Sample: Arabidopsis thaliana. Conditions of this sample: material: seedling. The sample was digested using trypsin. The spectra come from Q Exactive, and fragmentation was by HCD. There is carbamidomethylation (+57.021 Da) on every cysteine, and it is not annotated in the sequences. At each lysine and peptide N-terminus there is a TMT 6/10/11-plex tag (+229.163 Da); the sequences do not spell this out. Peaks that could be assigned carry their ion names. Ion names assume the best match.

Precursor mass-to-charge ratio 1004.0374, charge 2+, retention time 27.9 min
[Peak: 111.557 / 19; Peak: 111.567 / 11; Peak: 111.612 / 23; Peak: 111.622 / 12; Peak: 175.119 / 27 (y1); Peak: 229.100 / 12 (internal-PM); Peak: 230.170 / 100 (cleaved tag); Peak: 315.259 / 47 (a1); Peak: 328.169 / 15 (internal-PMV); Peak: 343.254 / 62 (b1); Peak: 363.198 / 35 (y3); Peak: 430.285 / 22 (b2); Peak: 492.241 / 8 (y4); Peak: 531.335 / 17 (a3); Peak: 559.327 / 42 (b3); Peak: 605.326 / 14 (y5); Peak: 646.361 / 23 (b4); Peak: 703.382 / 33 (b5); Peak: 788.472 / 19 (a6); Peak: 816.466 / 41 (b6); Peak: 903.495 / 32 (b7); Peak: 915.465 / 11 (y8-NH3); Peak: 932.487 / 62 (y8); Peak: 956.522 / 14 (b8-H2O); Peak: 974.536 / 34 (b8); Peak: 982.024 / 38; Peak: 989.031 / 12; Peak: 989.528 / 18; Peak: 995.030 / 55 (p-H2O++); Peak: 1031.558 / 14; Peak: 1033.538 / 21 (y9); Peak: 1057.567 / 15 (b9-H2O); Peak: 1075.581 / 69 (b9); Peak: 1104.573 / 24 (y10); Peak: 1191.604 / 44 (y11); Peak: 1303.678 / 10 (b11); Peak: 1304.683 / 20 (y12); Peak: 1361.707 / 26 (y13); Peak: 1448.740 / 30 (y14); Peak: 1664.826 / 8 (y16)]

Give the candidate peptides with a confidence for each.
1. ISESGLSATPMVLESTR, 0.99

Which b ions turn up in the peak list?
b1, b2, b3, b4, b5, b6, b7, b8, b9 and b11.

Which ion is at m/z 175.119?
m/z 175.119 is assigned as y1, that is, the last residue (R), charge 1+.

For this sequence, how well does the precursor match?
Referenced to the computed m/z of 1004.0351, the error is +2.3 ppm.